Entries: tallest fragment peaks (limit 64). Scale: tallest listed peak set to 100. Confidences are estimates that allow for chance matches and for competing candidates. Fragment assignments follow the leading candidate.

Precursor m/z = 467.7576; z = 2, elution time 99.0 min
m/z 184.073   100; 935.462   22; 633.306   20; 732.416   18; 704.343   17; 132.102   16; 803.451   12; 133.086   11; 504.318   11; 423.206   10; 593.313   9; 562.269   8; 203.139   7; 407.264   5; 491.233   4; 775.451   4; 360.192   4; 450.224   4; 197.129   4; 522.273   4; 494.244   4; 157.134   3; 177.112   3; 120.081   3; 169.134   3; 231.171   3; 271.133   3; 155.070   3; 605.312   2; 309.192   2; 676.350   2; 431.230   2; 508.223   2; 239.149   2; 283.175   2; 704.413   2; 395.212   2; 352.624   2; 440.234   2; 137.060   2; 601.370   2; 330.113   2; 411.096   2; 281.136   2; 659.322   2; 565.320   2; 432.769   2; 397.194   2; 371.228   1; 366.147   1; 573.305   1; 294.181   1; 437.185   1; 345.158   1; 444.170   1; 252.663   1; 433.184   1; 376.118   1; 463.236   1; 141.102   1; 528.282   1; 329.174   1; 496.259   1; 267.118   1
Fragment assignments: 633.31 -> b6, 704.34 -> b7, 132.10 -> y1, 562.27 -> b5, 231.17 -> y2, 605.31 -> a6, 676.35 -> a7, 431.23 -> b4, 141.10 -> a2
Best match: APVYMAAVL
Confidence: low, 60%
Competing matches: APVYMAAVI [very low, 35%]
The sequence fits with Ile and with Leu.
Neutral mass: 933.501 Da

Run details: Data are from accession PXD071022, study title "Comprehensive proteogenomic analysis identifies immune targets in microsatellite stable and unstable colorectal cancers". Organism(s): Homo sapiens. Experimental condition: material: primary tumor tissue (colon); clinical group: colorectal adenocarcinoma; extract: HLA class I peptides (W6/32 immunoprecipitation). No digest: the peptides were measured without adding a protease. Spectra were acquired on Orbitrap Ascend.